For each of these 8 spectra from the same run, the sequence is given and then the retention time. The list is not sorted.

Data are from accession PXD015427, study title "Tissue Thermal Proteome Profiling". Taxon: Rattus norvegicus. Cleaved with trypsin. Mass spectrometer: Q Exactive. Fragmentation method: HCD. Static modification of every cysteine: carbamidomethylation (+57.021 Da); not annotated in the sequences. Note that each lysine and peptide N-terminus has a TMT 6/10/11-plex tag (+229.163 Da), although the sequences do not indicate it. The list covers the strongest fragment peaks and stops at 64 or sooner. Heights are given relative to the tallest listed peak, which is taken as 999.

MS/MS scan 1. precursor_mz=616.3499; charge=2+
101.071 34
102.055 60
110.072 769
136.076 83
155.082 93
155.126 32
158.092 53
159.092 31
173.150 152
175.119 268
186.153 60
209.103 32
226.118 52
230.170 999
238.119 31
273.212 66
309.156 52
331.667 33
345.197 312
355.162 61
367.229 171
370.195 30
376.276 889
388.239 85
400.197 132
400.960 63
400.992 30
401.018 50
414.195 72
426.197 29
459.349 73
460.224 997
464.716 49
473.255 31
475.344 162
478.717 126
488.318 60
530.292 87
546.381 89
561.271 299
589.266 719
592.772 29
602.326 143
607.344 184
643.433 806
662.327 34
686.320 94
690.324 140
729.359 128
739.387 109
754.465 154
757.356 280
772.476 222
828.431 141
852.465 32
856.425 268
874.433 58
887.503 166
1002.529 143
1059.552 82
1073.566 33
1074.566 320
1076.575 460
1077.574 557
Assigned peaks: [(102.055, "imm E"), (230.170, "whole tag"), (345.197, "b(1)"), (376.276, "y(1)"), (460.224, "b(2)"), (475.344, "y(2)"), (546.381, "y(3)"), (561.271, "a(3)"), (589.266, "b(3)"), (607.344, "parent-H2O^2"), (643.433, "y(4)"), (686.320, "b(4)"), (729.359, "a(5)"), (754.465, "y(5)-H2O"), (757.356, "b(5)"), (772.476, "y(5)"), (828.431, "a(6)"), (856.425, "b(6)"), (887.503, "y(6)")]
Peptide call: DDEPAVK, probability 99%
Eluted at 25.8 min

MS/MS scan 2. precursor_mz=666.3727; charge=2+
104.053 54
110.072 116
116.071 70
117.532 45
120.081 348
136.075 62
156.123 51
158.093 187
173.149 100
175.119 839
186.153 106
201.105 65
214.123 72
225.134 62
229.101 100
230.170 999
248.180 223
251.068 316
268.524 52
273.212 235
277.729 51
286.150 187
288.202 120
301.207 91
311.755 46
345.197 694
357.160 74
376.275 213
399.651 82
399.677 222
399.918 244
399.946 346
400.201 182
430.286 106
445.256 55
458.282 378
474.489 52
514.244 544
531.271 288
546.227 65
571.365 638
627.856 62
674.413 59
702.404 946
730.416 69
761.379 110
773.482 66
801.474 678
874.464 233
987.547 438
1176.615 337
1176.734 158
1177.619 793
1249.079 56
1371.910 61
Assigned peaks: [(104.053, "imm M"), (158.093, "y(1)-NH3"), (175.119, "y(1)"), (201.105, "PM-CO internal"), (229.101, "PM internal"), (230.170, "whole tag"), (286.150, "y(2)-NH3"), (345.197, "b(1)"), (357.160, "PMQ internal"), (430.286, "a(2)"), (458.282, "b(2)"), (514.244, "y(4)-NH3"), (531.271, "y(4)"), (571.365, "b(3)"), (674.413, "a(4)"), (702.404, "b(4)"), (761.379, "y(6)"), (773.482, "a(5)"), (801.474, "b(5)"), (874.464, "y(7)"), (987.547, "y(8)")]
Peptide call: DLLMVPMQR, probability 99%
Eluted at 53.9 min

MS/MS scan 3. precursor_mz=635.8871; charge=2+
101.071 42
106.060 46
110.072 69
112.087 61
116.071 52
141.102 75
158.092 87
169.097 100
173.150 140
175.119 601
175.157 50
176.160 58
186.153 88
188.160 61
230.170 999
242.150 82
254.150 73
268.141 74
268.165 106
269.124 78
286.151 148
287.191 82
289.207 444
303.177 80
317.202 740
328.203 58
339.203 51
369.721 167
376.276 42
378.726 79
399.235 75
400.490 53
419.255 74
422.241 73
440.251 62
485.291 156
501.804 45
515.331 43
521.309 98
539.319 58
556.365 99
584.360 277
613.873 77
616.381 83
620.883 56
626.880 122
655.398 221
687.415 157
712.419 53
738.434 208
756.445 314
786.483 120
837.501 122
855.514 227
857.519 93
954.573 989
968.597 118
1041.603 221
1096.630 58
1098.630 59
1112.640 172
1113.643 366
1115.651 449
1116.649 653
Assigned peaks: [(101.071, "imm Q"), (112.087, "imm R-NH3"), (141.102, "PA-CO internal"), (158.092, "y(1)-NH3"), (169.097, "PA internal"), (175.119, "y(1)"), (230.170, "whole tag"), (242.150, "IQ internal"), (268.165, "PAV internal"), (286.151, "y(2)-NH3"), (289.207, "a(1)"), (303.177, "y(2)"), (317.202, "b(1)"), (339.203, "PAVA internal"), (399.235, "y(3)-NH3"), (440.251, "PAVAT internal"), (485.291, "b(3)"), (515.331, "y(4)"), (539.319, "PAVATV internal"), (556.365, "a(4)"), (584.360, "b(4)"), (616.381, "y(5)"), (626.880, "parent-H2O^2"), (655.398, "b(5)"), (687.415, "y(6)"), (738.434, "b(6)-H2O"), (756.445, "b(6)"), (786.483, "y(7)"), (837.501, "b(7)-H2O"), (855.514, "b(7)"), (857.519, "y(8)"), (954.573, "y(9)"), (968.597, "b(8)")]
Peptide call: SPAVATVIQR, probability 99%
Eluted at 35.8 min

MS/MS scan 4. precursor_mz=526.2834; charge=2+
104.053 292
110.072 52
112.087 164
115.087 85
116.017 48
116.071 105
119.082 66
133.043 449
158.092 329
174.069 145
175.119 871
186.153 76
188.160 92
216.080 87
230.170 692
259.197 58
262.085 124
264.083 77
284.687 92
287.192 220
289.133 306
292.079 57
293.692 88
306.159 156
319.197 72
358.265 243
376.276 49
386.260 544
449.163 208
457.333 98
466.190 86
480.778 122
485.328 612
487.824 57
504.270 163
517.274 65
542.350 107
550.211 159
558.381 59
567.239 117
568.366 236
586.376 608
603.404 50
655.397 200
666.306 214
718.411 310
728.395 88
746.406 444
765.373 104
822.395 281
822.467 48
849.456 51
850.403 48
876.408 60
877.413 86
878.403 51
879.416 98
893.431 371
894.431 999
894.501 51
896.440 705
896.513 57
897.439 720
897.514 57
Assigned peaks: [(104.053, "imm M"), (112.087, "imm R-NH3"), (133.043, "imm C(cam)"), (158.092, "y(1)-NH3"), (175.119, "y(1)"), (230.170, "whole tag"), (259.197, "a(1)"), (262.085, "TC internal"), (264.083, "CM-CO internal"), (287.192, "b(1)"), (289.133, "y(2)-NH3"), (292.079, "CM internal"), (306.159, "y(2)"), (358.265, "a(2)"), (386.260, "b(2)"), (449.163, "y(3)-NH3"), (457.333, "a(3)"), (466.190, "y(3)"), (485.328, "b(3)"), (517.274, "parent-H2O^2"), (550.211, "y(4)-NH3"), (558.381, "a(4)"), (567.239, "y(4)"), (568.366, "b(4)-H2O"), (586.376, "b(4)"), (666.306, "y(5)"), (718.411, "a(5)"), (728.395, "b(5)-H2O"), (746.406, "b(5)"), (765.373, "y(6)")]
Peptide call: GVVTCMR, probability 99%
Eluted at 28.2 min

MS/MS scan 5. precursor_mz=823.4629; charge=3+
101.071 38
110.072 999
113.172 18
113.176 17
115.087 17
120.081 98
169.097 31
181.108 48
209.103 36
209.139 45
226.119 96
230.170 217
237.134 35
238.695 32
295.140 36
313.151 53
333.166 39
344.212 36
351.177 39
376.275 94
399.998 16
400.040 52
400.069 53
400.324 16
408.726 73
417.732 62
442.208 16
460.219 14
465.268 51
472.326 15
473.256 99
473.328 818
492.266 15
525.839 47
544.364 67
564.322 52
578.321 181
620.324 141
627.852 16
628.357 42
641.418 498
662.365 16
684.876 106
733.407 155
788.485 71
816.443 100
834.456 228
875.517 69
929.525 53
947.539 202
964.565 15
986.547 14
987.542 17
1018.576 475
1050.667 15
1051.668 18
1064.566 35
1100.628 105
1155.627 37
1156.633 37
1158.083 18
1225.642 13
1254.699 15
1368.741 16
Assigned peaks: [(101.071, "imm Q"), (110.072, "imm H"), (120.081, "imm F"), (169.097, "PA internal"), (181.108, "AH-CO internal"), (209.103, "AH internal"), (209.139, "HV-CO internal"), (226.119, "PQ internal"), (230.170, "whole tag"), (237.134, "HV internal"), (295.140, "PQS-H2O internal"), (313.151, "PQS internal"), (344.212, "b(1)"), (351.177, "HVN internal"), (376.275, "y(1)"), (460.219, "PQSF internal"), (473.256, "b(2)"), (473.328, "y(2)"), (544.364, "y(3)"), (578.321, "b(8)^2"), (620.324, "b(3)"), (627.852, "b(9)^2"), (641.418, "y(4)"), (684.876, "b(10)^2"), (733.407, "b(4)"), (788.485, "y(5)"), (816.443, "b(5)-H2O"), (834.456, "b(5)"), (875.517, "y(6)"), (929.525, "b(6)-H2O"), (947.539, "b(6)"), (986.547, "y(7)-NH3"), (1018.576, "b(7)"), (1100.628, "y(8)"), (1155.627, "b(8)"), (1156.633, "b(8) 13C"), (1254.699, "b(9)"), (1368.741, "b(10)")]
Peptide call: NEFITLAHVNPQSFPAPK, probability 99%
Eluted at 54.5 min

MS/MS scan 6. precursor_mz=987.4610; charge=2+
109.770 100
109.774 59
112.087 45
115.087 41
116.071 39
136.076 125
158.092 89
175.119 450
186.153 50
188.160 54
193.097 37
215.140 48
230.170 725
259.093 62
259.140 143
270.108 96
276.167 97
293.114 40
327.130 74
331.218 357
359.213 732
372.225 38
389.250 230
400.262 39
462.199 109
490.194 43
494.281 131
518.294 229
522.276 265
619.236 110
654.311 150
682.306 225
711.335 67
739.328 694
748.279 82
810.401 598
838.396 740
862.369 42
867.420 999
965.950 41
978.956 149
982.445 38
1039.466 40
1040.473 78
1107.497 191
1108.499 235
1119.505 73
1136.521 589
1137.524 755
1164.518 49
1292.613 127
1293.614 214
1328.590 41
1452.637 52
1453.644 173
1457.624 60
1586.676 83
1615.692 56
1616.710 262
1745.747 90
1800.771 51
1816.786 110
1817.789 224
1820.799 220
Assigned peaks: [(112.087, "imm R-NH3"), (136.076, "imm Y"), (158.092, "y(1)-NH3"), (175.119, "y(1)"), (215.140, "LT internal"), (230.170, "whole tag"), (259.093, "EE internal"), (259.140, "y(2)-NH3"), (270.108, "PGD internal"), (276.167, "y(2)"), (293.114, "YE internal"), (327.130, "PGDG internal"), (331.218, "a(1)"), (359.213, "b(1)"), (372.225, "y(3)-NH3"), (389.250, "y(3)"), (490.194, "PGDGY internal"), (494.281, "a(2)"), (518.294, "y(4)"), (522.276, "b(2)"), (619.236, "PGDGYE internal"), (654.311, "a(3)"), (682.306, "b(3)"), (711.335, "a(4)"), (739.328, "b(4)"), (810.401, "y(6)"), (838.396, "b(5)"), (867.420, "y(7)"), (982.445, "y(8)"), (1039.466, "y(9)"), (1107.497, "b(8)"), (1108.499, "b(8) 13C"), (1136.521, "y(10)"), (1137.524, "y(10) 13C"), (1164.518, "b(9)"), (1292.613, "y(12)"), (1452.637, "y(13)"), (1615.692, "y(14)")]
Peptide call: EYCGVPGDGYEELTR, probability 99%
Eluted at 40.3 min

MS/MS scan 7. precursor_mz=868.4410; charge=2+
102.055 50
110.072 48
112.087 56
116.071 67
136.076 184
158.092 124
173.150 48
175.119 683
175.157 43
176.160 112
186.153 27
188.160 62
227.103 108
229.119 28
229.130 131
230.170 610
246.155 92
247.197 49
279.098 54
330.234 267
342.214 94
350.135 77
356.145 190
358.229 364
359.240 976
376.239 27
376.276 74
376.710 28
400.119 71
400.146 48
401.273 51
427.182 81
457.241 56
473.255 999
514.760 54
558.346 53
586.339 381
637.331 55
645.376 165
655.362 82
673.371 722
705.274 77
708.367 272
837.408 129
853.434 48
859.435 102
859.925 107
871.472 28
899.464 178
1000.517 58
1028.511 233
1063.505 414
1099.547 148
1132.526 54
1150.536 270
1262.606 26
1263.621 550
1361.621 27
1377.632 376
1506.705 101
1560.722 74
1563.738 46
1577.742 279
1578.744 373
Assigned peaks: [(102.055, "imm E"), (112.087, "imm R-NH3"), (136.076, "imm Y"), (158.092, "y(1)-NH3"), (175.119, "y(1)"), (227.103, "PE internal"), (229.119, "DL internal"), (229.130, "y(2)-NH3"), (230.170, "whole tag"), (246.155, "y(2)"), (279.098, "YD internal"), (330.234, "a(1)"), (342.214, "y(3)-NH3"), (350.135, "AYD internal"), (356.145, "PEE internal"), (358.229, "b(1)"), (359.240, "y(3)"), (427.182, "PEEA internal"), (457.241, "y(4)-NH3"), (473.255, "b(2)"), (558.346, "a(3)"), (586.339, "b(3)"), (637.331, "y(5)"), (645.376, "a(4)"), (655.362, "b(4)-H2O"), (673.371, "b(4)"), (705.274, "PEEAYD internal"), (708.367, "y(6)"), (837.408, "y(7)"), (859.435, "parent-H2O^2"), (859.925, "parent-NH3^2"), (871.472, "a(6)"), (899.464, "b(6)"), (1000.517, "a(7)"), (1028.511, "b(7)"), (1063.505, "y(9)"), (1099.547, "b(8)"), (1132.526, "y(10)-H2O"), (1150.536, "y(10)"), (1262.606, "b(9)"), (1263.621, "y(11)"), (1361.621, "y(12)-NH3"), (1377.632, "b(10)")]
Peptide call: QDLSPEEAYDLAR, probability 99%
Eluted at 43.0 min

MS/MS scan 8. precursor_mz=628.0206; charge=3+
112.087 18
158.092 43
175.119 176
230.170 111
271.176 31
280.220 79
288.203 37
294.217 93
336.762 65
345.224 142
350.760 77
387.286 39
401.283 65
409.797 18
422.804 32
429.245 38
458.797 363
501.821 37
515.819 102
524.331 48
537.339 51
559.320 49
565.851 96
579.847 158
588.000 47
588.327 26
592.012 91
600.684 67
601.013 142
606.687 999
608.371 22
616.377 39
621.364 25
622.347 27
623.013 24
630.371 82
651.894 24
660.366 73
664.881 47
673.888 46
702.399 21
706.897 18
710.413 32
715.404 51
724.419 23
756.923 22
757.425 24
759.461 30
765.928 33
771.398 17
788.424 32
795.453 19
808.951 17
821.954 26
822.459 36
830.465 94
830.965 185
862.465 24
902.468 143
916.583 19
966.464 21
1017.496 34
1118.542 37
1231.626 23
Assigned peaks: [(112.087, "imm R-NH3"), (158.092, "y(1)-NH3"), (175.119, "y(1)"), (230.170, "whole tag"), (271.176, "y(2)-NH3"), (288.203, "y(2)"), (294.217, "b(1)^2"), (350.760, "b(2)^2"), (401.283, "b(3)^2"), (458.797, "b(4)^2"), (515.819, "b(5)^2"), (559.320, "y(5)-CH4SO"), (579.847, "b(6)^2"), (606.687, "parent-CH4SO^3"), (621.364, "b(7)-H2O^2"), (622.347, "parent-NH3^3"), (630.371, "b(7)^2"), (660.366, "y(6)-CH4SO"), (664.881, "b(8)-H2O^2"), (673.888, "b(8)^2"), (715.404, "b(9)-H2O^2"), (788.424, "y(7)-CH4SO"), (902.468, "y(8)-CH4SO"), (916.583, "b(4)"), (966.464, "y(8)"), (1017.496, "y(9)-CH4SO"), (1118.542, "y(10)-CH4SO"), (1231.626, "y(11)-CH4SO")]
Peptide call: KLTDNQTSTM[Oxidation]IR, probability 99%
Eluted at 26.9 min